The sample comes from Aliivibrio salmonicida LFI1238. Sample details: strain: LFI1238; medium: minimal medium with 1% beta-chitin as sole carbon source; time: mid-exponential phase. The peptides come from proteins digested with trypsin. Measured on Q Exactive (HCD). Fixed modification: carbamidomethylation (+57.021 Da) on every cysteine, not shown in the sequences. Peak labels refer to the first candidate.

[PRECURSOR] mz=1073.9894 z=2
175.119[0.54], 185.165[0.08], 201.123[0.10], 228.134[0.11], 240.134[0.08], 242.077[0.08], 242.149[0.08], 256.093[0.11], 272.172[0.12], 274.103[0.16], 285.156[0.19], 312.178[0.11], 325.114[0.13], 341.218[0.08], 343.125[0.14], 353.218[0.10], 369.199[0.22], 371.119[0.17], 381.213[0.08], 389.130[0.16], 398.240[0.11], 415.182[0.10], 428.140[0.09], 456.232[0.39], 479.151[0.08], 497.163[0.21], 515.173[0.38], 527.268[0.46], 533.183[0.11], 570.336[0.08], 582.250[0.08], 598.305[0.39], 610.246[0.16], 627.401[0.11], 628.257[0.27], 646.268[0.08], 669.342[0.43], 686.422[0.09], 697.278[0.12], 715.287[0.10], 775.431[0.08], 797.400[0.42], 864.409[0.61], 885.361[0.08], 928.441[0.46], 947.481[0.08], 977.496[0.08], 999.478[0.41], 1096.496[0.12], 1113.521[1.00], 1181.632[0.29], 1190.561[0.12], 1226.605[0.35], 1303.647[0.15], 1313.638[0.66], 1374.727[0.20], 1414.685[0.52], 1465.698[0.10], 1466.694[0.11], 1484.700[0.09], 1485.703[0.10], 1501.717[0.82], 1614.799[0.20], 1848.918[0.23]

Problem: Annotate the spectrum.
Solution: 175.119 = y1 +R, 312.178 = y2 +H, 369.199 = y3 +G, 456.232 = y4 +S, 527.268 = y5 +A, 598.305 = y6 +A, 669.342 = y7 +A, 797.400 = y8 +Q, 928.441 = y9 +M, 999.478 = y10 +A, 1113.521 = y11 +N, 1226.605 = y12 +I, 1313.638 = y13 +S, 1414.685 = y14 +T, 1501.717 = y15 +S, 1614.799 = y16 +L, 274.103 = b3 +N[Deamidated]GT, 389.130 = b4 +D, 533.183 = b6 +GS, 646.268 = b7 +L, 1096.496 = y11-17, 1484.700 = y15-17, 256.093 = b3-18, 371.119 = b4-18, 428.140 = b5-18, 515.173 = b6-18, 628.257 = b7-18, 715.287 = b8-18, 201.123 = internal-SL, 228.134 = internal-IN, 1485.703 = y15-17 iso1

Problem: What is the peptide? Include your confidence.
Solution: N[Deamidated]GTDGSLSTSINAMQAAASGHR (prob. 98%)

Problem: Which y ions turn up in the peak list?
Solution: y1, y2, y3, y4, y5, y6, y7, y8, y9, y10, y11, y12, y13, y14, y15 and y16.

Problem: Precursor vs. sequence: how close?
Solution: A theoretical m/z of 1073.9927 puts the error at -3.1 ppm.

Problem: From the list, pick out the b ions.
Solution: b3, b4, b6 and b7.

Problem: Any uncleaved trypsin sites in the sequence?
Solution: None were missed.